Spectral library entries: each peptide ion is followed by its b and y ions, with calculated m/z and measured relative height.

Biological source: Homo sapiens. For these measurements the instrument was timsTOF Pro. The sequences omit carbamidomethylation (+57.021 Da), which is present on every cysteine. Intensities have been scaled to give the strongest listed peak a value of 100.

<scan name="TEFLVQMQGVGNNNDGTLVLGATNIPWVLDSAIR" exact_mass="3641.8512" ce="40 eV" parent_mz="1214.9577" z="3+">
<peak_mz>674.383 813.454 998.565 1056.584 1169.668 1283.711 1463.248 1512.817</peak_mz>
<h>40.6 100.0 47.1 6.5 59.4 27.5 32.6 34.8</h>
<ion>"y6" "y15(2+)" "y19(2+)" "y9" "y10" "y11" "y28(2+)" "y14"</ion>
</scan>

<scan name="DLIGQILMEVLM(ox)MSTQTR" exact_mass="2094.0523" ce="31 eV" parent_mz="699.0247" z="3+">
<peak_mz>229.118 404.225 435.694 505.273 527.282 592.305 640.366 723.345 728.354 753.451 848.925 870.381 884.491 983.465 1112.602 1211.576</peak_mz>
<h>77.0 23.6 69.6 50.3 100.0 70.2 63.3 68.3 34.8 32.9 72.1 13.0 55.3 49.1 61.5 39.1</h>
<ion>"b2" "y3" "y7(2+)" "y4" "b5" "y5" "b6" "y6" "y12(2+)" "b7" "y14(2+)" "y7" "b8" "y8" "b10" "y10"</ion>
</scan>

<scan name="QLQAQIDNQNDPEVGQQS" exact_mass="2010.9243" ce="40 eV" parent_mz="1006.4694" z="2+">
<peak_mz>370.208 419.188 518.257 569.304 682.388 744.352 797.415 973.422 1039.517</peak_mz>
<h>50.8 65.3 80.7 100.0 65.3 44.4 46.8 32.3 40.3</h>
<ion>"b3" "y4" "y5" "b5" "b6" "y7" "b7" "y9" "b9"</ion>
</scan>